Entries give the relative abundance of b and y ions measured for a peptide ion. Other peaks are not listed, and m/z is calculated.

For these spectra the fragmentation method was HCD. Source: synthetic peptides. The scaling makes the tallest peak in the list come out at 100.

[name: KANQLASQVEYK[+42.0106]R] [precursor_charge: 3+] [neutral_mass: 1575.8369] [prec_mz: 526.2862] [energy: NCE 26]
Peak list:
m=175.119 i=8 y1; m=254.648 i=4 y3++; m=278.166 i=13 b5++; m=313.685 i=15 b6++
m=314.182 i=4 b3; m=319.169 i=1 y4++; m=345.224 i=9 y2; m=357.201 i=6 b7++
m=368.703 i=10 y5++; m=421.230 i=4 b8++; m=442.241 i=13 b4; m=470.764 i=5 b9++
m=476.248 i=3 y7++; m=508.288 i=48 y3; m=555.325 i=18 b5; m=626.362 i=29 b6
m=637.330 i=100 y4; m=713.394 i=13 b7; m=736.399 i=59 y5; m=841.453 i=50 b8
m=864.457 i=6 y6; m=940.521 i=8 b9; m=951.489 i=9 y7; m=1022.527 i=1 y8
m=1069.564 i=1 b10
$$$$

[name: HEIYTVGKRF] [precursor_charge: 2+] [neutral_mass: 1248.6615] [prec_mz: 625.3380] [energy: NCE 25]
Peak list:
m=267.109 i=97 b2; m=322.187 i=4 y2; m=380.193 i=33 b3; m=507.304 i=17 y4
m=542.799 i=17 b9++; m=543.256 i=6 b4; m=556.809 i=26 y9++; m=606.372 i=5 y5
m=644.304 i=7 b5; m=707.420 i=18 y6; m=743.372 i=7 b6; m=870.483 i=48 y7
m=983.567 i=100 y8; m=1112.610 i=41 y9
$$$$

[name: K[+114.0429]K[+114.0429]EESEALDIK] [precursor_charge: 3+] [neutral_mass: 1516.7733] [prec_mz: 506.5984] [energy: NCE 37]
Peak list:
m=147.113 i=53 y1; m=260.197 i=100 y2; m=280.176 i=2 y5++; m=307.666 i=1 b3++
m=372.188 i=5 b4++; m=375.224 i=34 y3; m=485.283 i=9 b2; m=488.308 i=31 y4
m=559.345 i=68 y5; m=614.326 i=11 b3; m=638.325 i=2 y10++; m=686.341 i=6 b10++
m=688.388 i=23 y6; m=743.368 i=6 b4; m=775.420 i=25 y7; m=830.400 i=4 b5
m=904.462 i=6 y8; m=959.443 i=2 b6; m=1030.480 i=4 b7; m=1033.505 i=4 y9
$$$$

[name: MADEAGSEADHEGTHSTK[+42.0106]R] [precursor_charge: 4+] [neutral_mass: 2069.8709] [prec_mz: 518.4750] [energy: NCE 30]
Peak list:
m=175.119 i=3 y1; m=203.085 i=27 b2; m=318.112 i=12 b3; m=335.685 i=5 y5++
m=365.516 i=3 y9+++; m=414.720 i=4 y7++; m=427.537 i=3 y11+++; m=446.272 i=5 y3
m=447.154 i=3 b4; m=470.552 i=2 y12+++; m=479.241 i=4 y8++; m=499.562 i=10 y13+++
m=518.569 i=37 y14+++; m=533.304 i=17 y4; m=542.249 i=41 y15+++; m=547.771 i=22 y9++
m=585.263 i=8 y16+++; m=605.284 i=14 y10++; m=623.605 i=28 y17+++; m=640.803 i=35 y11++
m=647.284 i=22 y18+++; m=670.363 i=5 y5; m=705.324 i=20 y12++; m=748.840 i=27 y13++
m=777.351 i=100 y14++; m=812.869 i=74 y15++; m=828.432 i=9 y7; m=877.390 i=9 y16++
m=934.904 i=2 y17++; m=957.475 i=4 y8; m=1094.534 i=2 y9
$$$$

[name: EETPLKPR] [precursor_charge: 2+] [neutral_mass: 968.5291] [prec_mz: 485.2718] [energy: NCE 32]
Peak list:
m=175.119 i=5 y1; m=259.092 i=27 b2; m=272.172 i=30 y2; m=305.705 i=73 y5++
m=356.229 i=33 y6++; m=360.140 i=3 b3; m=400.267 i=25 y3; m=420.751 i=4 y7++
m=513.351 i=20 y4; m=610.404 i=100 y5; m=711.451 i=30 y6; m=840.494 i=4 y7
$$$$

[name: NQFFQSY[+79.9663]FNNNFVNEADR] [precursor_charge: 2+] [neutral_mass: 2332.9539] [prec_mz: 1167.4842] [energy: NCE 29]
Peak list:
m=175.119 i=11 y1; m=243.109 i=100 b2; m=290.146 i=15 y2; m=390.177 i=90 b3
m=490.226 i=15 y4; m=537.246 i=12 b4; m=604.269 i=67 y5; m=703.337 i=41 y6
m=850.405 i=16 y7; m=964.448 i=14 y8; m=1078.491 i=17 y9; m=1192.534 i=18 y10
m=1339.603 i=40 y11; m=1582.632 i=13 y12; m=1669.664 i=45 y13
$$$$

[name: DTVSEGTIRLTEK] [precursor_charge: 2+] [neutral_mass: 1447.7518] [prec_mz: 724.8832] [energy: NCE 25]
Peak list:
m=147.113 i=27 y1; m=217.082 i=36 b2; m=276.155 i=19 y2; m=316.150 i=22 b3
m=377.203 i=16 y3; m=403.182 i=16 b4; m=459.274 i=8 y8++; m=480.243 i=4 b9++
m=490.287 i=13 y4; m=523.796 i=11 y9++; m=532.225 i=5 b5; m=567.312 i=68 y10++
m=587.309 i=3 b11++; m=589.246 i=3 b6; m=616.846 i=72 y11++; m=646.388 i=21 y5
m=651.830 i=3 b12++; m=667.370 i=100 y12++; m=690.294 i=3 b7; m=759.472 i=15 y6
m=860.520 i=14 y7; m=917.541 i=80 y8; m=959.479 i=11 b9; m=1046.584 i=29 y9
m=1072.563 i=11 b10; m=1133.616 i=86 y10; m=1173.611 i=21 b11; m=1232.684 i=10 y11
m=1302.654 i=30 b12
$$$$

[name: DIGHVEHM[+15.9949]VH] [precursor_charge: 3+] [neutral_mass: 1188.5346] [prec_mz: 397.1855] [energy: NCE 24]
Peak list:
m=156.077 i=22 y1; m=229.118 i=8 b2; m=255.145 i=3 y2; m=270.123 i=2 y4++
m=384.179 i=4 y6++; m=394.688 i=1 b7++; m=402.181 i=4 y3; m=423.199 i=5 b4
m=452.708 i=8 y7++; m=468.206 i=2 b8++; m=481.219 i=100 y8++; m=537.761 i=2 y9++
m=539.240 i=4 y4; m=651.310 i=1 b6; m=668.282 i=6 y5; m=767.350 i=8 y6
$$$$

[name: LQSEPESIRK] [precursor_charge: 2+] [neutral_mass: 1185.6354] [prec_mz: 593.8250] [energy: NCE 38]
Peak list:
m=147.113 i=17 y1; m=242.150 i=41 b2; m=329.182 i=10 b3; m=365.216 i=21 y6++
m=503.330 i=20 y4; m=632.373 i=7 y5; m=729.425 i=100 y6; m=858.468 i=15 y7
m=945.500 i=99 y8; m=1073.559 i=4 y9
$$$$